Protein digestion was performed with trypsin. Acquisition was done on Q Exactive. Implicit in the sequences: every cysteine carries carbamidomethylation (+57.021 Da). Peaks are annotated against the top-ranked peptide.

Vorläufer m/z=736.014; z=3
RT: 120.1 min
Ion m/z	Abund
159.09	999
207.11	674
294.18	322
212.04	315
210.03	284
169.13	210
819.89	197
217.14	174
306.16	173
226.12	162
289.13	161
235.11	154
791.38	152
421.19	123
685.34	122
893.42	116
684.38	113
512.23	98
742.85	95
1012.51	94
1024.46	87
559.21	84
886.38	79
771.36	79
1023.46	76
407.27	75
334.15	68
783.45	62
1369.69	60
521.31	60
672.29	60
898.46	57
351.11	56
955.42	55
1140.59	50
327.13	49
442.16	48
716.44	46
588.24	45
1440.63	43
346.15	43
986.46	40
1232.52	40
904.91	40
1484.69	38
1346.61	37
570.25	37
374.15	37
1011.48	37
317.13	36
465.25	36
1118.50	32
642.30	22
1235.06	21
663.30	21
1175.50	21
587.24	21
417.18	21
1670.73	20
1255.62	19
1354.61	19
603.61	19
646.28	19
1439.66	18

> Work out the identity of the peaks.
294.18 y2 +FK
407.27 y3 +I
521.31 y4 +N
684.38 y5 +Y
783.45 y6 +V
898.46 y7 +D
1012.51 y8 +N
1140.59 y9 +K
1255.62 y10 +D
1369.69 y11 +N
685.34 y11^2
1484.69 y12 +N[+0.9840]
742.85 y12^2
791.38 y13^2 +P
819.89 y14^2 +G
893.42 y15^2 +F
986.46 y16^2 +W
235.11 b2 +SF
421.19 b3 +W
646.28 b11-NH3^2
207.11 a2
306.16 int(FW-CO)
327.13 int(PN[+0.9840]N)
334.15 int(FW)
417.18 int(FGPN[+0.9840])
442.16 int(PN[+0.9840]ND)
570.25 int(PN[+0.9840]NDK)
159.09 W immonium

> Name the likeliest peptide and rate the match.
SFWFGPN[+0.9840]NDKNDVYNIFK
Probability: 95%

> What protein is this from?
Alpha-2-macroglobulin isoform X1 (LOC106612540, A0ABM3FAX4), residues 686 to 703.

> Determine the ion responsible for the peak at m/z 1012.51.
The peak at m/z 1012.51 is assigned to y8, which represents the last 8 residues (NDVYNIFK), charge 1+.